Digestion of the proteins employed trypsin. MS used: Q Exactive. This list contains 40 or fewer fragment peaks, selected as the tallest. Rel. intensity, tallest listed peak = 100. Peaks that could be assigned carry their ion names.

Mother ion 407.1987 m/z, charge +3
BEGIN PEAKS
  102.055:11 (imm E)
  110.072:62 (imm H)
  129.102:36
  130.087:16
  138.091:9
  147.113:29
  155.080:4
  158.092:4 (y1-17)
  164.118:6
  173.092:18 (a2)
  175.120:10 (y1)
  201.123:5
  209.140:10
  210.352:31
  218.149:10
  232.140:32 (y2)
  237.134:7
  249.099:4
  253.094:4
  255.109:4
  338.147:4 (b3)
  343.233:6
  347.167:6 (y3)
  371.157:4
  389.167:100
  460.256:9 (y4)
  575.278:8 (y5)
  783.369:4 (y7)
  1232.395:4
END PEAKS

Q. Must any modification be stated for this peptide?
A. No modification to report.

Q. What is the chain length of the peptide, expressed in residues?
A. Residue count: 11.

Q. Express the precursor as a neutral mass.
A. Neutral mass = 3 × (m/z − 1.00728) = 1218.574 Da.

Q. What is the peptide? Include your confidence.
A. AEHVAHDLDGR (confidence 0.99)

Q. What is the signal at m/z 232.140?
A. m/z 232.140 corresponds to y2, i.e. the last 2 residues (GR), charge 1+.

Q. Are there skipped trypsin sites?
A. No missed sites.